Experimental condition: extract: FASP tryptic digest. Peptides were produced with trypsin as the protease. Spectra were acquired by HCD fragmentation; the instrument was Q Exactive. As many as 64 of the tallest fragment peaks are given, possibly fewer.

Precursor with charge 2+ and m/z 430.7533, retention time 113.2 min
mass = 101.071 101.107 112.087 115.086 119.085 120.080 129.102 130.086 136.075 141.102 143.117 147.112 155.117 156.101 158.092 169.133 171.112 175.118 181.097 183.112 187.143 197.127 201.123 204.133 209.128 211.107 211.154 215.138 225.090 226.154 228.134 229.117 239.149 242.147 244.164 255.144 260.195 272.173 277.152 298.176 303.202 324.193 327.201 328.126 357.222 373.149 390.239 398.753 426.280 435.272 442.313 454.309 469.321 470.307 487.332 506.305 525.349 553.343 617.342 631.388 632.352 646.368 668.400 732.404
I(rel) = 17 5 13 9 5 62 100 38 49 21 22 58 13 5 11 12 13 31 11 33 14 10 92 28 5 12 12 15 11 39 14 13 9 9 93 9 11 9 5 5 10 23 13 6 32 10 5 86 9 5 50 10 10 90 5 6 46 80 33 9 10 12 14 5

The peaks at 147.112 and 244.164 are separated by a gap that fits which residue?
Taking the difference yields 97.052, in agreement with proline (P), residue mass 97.053.

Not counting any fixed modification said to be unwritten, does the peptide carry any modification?
Yes (oxidation on M5).

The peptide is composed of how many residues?
The peptide has 7 residues.

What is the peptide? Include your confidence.
RVTIM[Oxidation]PK
How sure: 99%
Lower-ranked matches: -

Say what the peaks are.
y1-H2O 129.10, y2 244.16, b4 470.31, p-CH4SO++ 398.75, b5-CH4SO 553.34, y1 147.11, a4 442.31, y2-H2O 226.15, y1-NH3 130.09, b5 617.34, b3 357.22, immonium R-NH3 112.09, y3-CH4SO 327.20, b2-NH3 239.15, immonium K 101.11